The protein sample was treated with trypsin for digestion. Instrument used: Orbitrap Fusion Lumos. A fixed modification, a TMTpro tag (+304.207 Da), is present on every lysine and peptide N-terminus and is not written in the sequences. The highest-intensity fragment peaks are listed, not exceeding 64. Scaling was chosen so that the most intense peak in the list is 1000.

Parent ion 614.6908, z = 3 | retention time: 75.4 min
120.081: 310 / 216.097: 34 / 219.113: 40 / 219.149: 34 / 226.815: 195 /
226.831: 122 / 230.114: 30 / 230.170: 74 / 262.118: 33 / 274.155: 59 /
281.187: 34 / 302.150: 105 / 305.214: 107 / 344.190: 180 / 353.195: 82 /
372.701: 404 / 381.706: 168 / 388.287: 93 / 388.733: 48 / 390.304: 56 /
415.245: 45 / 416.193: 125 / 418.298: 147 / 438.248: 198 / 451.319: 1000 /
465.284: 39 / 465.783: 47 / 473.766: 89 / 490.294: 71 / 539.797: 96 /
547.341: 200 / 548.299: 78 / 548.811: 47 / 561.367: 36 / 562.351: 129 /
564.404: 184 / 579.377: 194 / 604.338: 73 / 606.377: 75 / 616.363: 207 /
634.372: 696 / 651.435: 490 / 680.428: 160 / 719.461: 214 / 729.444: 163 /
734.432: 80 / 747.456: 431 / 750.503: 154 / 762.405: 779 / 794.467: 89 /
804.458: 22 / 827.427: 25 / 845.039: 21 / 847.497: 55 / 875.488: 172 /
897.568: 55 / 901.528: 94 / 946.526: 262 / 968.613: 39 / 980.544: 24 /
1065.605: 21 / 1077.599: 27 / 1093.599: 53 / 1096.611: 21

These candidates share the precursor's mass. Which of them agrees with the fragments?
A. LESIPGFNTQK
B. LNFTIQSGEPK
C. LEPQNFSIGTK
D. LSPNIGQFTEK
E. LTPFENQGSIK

Candidate A, LESIPGFNTQK. The number of matched b and y ions is 9 for A, 3 for B, 3 for C, 2 for D and 4 for E.

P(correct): 0.99
Fragment ions: 120.081 [imm. F] | 216.097 [internal-NT] | 230.114 [internal-TQ] | 262.118 [internal-FN] | 302.150 [internal-PGF] | 305.214 [tag ion] | 388.733 [y4-H2O^2+] | 390.304 [a1] | 416.193 [internal-PGFN] | 418.298 [b1] | 451.319 [y1] | 539.797 [y7-NH3^2+] | 547.341 [b2] | 561.367 [y2-H2O] | 562.351 [y2-NH3] | 579.377 [y2] | 606.377 [a3] | 616.363 [b3-H2O] | 634.372 [b3] | 680.428 [y3] | 719.461 [a4] | 729.444 [b4-H2O] | 747.456 [b4] | 794.467 [y4] | 901.528 [b6] | 980.544 [y6-H2O] | 1077.599 [y7-H2O]
Looks chimeric with: GQNTGIAFVSLK (3+), giving 490.294 [b2] | 564.404 [y2] | 604.338 [b3] | 651.435 [y3] | 750.503 [y4] | 762.405 [b5] | 875.488 [b6] | 897.568 [y5] | 946.526 [b7] | 968.613 [y6] | 1093.599 [b8]